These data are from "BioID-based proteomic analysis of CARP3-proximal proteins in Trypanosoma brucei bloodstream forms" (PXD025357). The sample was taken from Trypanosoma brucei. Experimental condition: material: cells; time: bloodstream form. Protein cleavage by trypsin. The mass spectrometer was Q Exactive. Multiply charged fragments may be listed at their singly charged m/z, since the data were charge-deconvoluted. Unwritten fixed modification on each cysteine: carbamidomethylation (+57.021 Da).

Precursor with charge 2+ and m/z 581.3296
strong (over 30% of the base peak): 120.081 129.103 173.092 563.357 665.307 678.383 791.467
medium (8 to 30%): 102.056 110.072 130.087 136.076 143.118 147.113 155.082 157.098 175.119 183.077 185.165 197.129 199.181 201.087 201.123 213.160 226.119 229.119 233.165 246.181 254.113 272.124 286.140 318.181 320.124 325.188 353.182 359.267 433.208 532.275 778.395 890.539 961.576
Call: EAAVLDGFLVK (0.99)
Mass error: +0.4 ppm
Backbone bonds with an ion: 8 of 10
Source protein: SET domain-containing protein (Tb09.211.1620, Q38DZ4)
Residues: 699-709
Order not shown by the fragments: E1-A2, G7-F8
Labelled peaks: 102.056: a1 | 120.081: Imm-F | 129.103: y1-H2O | 130.087: y1-NH3 | 147.113: y1 | 173.092: a2 | 183.077: b2-H2O | 185.165: int VL-CO | 201.087: b2 | 201.123: int LD-CO | 213.160: int VL | 229.119: int LD | 246.181: y2 | 254.113: b3-H2O | 272.124: b3 | 286.140: int LDG | 318.181: int GFL | 320.124: int DGF | 353.182: b4-H2O | 359.267: y3 | 433.208: int LDGF | 563.357: y5 | 678.383: y6 | 791.467: y7 | 890.539: y8 | 961.576: y9